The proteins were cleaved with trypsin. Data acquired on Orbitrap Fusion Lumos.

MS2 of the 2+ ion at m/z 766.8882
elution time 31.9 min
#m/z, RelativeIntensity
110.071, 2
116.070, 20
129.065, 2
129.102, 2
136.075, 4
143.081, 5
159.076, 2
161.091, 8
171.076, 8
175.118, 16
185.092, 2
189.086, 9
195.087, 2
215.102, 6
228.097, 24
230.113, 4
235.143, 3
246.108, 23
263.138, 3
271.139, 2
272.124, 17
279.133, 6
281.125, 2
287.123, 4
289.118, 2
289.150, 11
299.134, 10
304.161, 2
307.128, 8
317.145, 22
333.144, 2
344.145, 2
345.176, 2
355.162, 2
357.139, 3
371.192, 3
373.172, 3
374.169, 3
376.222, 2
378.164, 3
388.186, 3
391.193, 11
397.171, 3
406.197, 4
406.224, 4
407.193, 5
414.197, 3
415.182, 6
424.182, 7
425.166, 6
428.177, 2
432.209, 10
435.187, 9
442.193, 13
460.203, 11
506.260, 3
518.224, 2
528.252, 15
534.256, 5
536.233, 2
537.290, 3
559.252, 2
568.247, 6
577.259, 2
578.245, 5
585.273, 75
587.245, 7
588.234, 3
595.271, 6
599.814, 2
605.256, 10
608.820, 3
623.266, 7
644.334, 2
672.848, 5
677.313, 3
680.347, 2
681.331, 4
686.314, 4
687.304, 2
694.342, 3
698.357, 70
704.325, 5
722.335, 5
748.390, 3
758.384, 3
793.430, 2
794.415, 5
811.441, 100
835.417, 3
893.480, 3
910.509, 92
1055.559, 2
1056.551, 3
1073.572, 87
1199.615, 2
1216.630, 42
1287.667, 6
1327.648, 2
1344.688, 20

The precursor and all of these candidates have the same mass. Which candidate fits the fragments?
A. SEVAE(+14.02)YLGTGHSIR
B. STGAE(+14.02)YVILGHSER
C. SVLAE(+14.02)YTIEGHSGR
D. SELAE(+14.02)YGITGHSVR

Answer: B
b and y ions matched: 1 for A, 24 for B, 1 for C and 1 for D.

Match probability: 90%
Assignments:
y7 811.441
y8 910.509
y9 1073.572
y5 585.273
y6 698.357
y10 1216.630
b3-H2O 228.097
b3 246.108
b4 317.145
y12 1344.688
GAE(+14.02) internal 272.124
y1 175.118
y4 528.252
b5-H2O 442.193
a4 289.150
y3 391.193
b5 460.203
b4-H2O 299.134
b6-H2O 605.256
a5 432.209
GAE(+14.02)Y internal 435.187
b2 189.086
a2 161.091
E(+14.02)Y internal 307.128
b2-H2O 171.076
b6 623.266
y5-NH3 568.247
AE(+14.02) internal 215.102
y11 1287.667
E(+14.02)Y-CO internal 279.133
a6 595.271
y12²⁺ 672.848
y7-NH3 794.415
b7 722.335
b7-H2O 704.325
E(+14.02)YV internal 406.197
y6-NH3 681.331
y7²⁺ 406.224
TGA internal 230.113
imm(Y) 136.075
YV internal 263.138
E(+14.02)YV-H2O internal 388.186
y9-NH3 1056.551
y10²⁺ 608.820
a7 694.342
YV-CO internal 235.143
y9²⁺ 537.290
TGAE(+14.02) internal 373.172
y3-NH3 374.169
AE(+14.02)Y internal 378.164
b8 835.417
y8-NH3 893.480
E(+14.02)Y-H2O internal 289.118
y9-H2O 1055.559
GH internal 195.087
y6-H2O 680.347
y2 304.161
y11²⁺ 644.334
y10-NH3 1199.615
y10-H2O²⁺ 599.814
TG internal 159.076
y7-H2O 793.430
GA internal 129.065
YVI internal 376.222
imm(H) 110.071